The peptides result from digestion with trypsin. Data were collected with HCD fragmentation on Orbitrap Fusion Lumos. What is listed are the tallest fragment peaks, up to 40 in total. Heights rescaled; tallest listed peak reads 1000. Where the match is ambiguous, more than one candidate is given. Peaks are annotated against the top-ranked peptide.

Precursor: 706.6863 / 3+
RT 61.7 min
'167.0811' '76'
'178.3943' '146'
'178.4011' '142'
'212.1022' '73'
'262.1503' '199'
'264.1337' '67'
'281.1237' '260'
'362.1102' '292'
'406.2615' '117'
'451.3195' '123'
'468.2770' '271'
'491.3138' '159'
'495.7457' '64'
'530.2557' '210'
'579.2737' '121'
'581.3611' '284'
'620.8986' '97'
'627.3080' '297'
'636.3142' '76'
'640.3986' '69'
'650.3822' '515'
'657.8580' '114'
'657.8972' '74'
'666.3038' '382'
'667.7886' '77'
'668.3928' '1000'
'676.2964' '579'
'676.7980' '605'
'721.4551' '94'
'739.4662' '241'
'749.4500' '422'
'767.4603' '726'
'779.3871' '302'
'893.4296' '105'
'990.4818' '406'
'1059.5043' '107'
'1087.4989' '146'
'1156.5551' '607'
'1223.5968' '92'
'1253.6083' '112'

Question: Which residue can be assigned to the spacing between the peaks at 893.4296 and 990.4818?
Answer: The residue mass of proline (P) is 97.0528, which matches the gap of 97.0522.

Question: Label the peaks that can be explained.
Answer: [(262.1503, "y_2+ +SR"), (579.2737, "y_5+ +TSE"), (666.3038, "y_6+ +S"), (779.3871, "y_7+ +I"), (893.4296, "y_8+ +N"), (990.4818, "y_9+ +P"), (495.7457, "y_9++"), (676.2964, "y_12++ +PPS[+79.9663]"), (468.2770, "b_1+ +[+304.2071]-Y"), (581.3611, "b_2+ +L"), (668.3928, "b_3+ +S"), (767.4603, "b_4+ +V"), (1059.5043, "y_10-H3PO4+"), (530.2557, "y_10-H3PO4++"), (1156.5551, "y_11-H3PO4+"), (1253.6083, "y_12-H3PO4+"), (627.3080, "y_12-H3PO4++"), (667.7886, "y_12-NH3++"), (650.3822, "b_3-H2O+"), (749.4500, "b_4-H2O+"), (640.3986, "a_3+"), (739.4662, "a_4+"), (212.1022, "internal PN"), (362.1102, "internal PPS[+79.9663]"), (676.7980, "y_12++ 13C")]

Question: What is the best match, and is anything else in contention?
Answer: [+304.2071]-YLSVPPS[+79.9663]PNISTSESR - high

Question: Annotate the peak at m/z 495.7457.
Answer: The signal at m/z 495.7457 corresponds to y_9++, namely the last 9 residues (PNISTSESR), charge 2+.

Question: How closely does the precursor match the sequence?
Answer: theoretical_mz=706.6862; error=+0.2 ppm.

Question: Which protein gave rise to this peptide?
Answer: Death-inducer obliterator 1 (DIDO1, Q9BTC0), residues 1024 to 1039.

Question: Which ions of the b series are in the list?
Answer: b1, b2, b3 and b4.